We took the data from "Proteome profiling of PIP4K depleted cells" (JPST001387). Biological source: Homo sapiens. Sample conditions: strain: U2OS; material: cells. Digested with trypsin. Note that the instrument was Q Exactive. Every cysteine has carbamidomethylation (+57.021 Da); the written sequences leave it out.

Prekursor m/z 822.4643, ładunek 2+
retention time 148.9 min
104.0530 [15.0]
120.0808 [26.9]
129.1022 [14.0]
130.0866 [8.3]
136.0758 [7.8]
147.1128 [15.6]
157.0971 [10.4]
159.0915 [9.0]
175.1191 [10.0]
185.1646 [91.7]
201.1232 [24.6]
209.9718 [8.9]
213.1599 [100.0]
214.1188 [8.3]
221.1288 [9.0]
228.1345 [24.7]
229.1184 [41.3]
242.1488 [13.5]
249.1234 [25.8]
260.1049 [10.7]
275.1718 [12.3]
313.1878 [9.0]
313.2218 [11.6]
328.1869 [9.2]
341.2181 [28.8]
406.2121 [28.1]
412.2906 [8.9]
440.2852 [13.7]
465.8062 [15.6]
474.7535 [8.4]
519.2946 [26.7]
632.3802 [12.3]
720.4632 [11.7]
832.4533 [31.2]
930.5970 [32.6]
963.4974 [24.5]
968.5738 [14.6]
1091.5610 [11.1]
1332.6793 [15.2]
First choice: IVVGALQMAEILMQK
Est. probability: 99%
Modifications: none
Theoretical neutral mass: 1642.9150 Da
Protein: E3 ubiquitin-protein ligase TRIP12 (TRIP12, Q14669)
Residues: 898-912
Taxon: Homo sapiens
Order taken from the database: I1-V2, V3-A5, A9-E10
Peak labels:
immonium M: 104.0530
y1-H2O: 129.1022
y1-NH3: 130.0866
y1: 147.1128
int. VG: 157.0971
a2: 185.1646
b2: 213.1599
int. VGA: 228.1345
int. LQ: 242.1488
int. QM: 260.1049
y2: 275.1718
int. ALQ: 313.1878
int. VGAL: 341.2181
y3: 406.2121
a5: 412.2906
b5: 440.2852
y4: 519.2946
y5: 632.3802
y7: 832.4533
y8: 963.4974
y9: 1091.5610